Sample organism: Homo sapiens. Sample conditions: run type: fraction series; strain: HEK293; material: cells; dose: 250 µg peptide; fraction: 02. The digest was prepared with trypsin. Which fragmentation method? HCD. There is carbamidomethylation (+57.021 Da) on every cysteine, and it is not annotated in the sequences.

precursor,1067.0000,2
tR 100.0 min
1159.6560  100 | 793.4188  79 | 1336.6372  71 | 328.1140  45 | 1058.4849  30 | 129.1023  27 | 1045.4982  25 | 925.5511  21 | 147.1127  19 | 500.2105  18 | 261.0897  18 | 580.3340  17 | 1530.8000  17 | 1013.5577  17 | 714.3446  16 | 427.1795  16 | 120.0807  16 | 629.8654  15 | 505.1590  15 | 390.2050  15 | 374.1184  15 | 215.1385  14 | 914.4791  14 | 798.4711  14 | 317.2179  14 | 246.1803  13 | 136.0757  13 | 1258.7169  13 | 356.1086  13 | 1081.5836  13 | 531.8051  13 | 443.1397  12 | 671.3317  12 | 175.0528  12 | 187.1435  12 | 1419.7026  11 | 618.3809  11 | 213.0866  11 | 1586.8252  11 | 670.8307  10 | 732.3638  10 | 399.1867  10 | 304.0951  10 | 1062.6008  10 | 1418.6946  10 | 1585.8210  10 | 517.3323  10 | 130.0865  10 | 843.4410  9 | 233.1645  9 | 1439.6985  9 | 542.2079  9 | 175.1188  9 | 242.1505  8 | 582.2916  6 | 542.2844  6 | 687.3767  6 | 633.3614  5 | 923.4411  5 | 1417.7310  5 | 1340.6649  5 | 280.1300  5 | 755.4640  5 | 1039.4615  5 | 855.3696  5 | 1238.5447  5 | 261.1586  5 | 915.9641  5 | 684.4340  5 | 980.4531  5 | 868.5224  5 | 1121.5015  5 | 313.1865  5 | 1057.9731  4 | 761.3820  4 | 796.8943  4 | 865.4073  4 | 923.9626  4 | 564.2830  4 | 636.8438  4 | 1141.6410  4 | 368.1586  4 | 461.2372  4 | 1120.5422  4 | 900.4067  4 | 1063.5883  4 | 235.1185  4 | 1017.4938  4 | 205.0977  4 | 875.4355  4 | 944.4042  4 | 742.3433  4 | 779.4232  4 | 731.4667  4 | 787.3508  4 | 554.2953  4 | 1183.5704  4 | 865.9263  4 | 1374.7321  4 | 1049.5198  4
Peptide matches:
  [+43.0058]-MEEDPDDVPHGHITSLAVK	strong, 90%
Error: +0.5 ppm | Intensity explained: 48% | Cleavages seen: 15 of 18 | Source protein: N-alpha-acetyltransferase 10 (NAA10, P41227) | Observed mass: 2131.985 Da | Stretches of unproven order: E3-D4, P5-D6, S15-L16
Peaks accounted for: 129.10 is y1-H2O, 130.09 is y1-NH3, 147.11 is y1, 175.05 is b1, 246.18 is y2, 304.10 is b2, 317.22 is y3, 328.11 is int. DPD, 356.11 is int. EED-H2O, 374.12 is int. EED, 427.18 is int. PDDV, 443.14 is int. DPDD, 517.33 is y5, 531.81 is y10++, 542.28 is int. PHGHI, 580.33 is y11++, 618.38 is y6, 629.87 is y12++, 687.38 is y13++, 731.47 is y7, 793.42 is y15++, 868.52 is y8, 925.55 is y9, 944.40 is b17++, 1058.48 is p-NH3++, 1062.60 is y10, 1141.64 is y11-H2O, 1159.66 is y11, 1258.72 is y12, 1585.82 is y15, 1586.83 is y15 isotope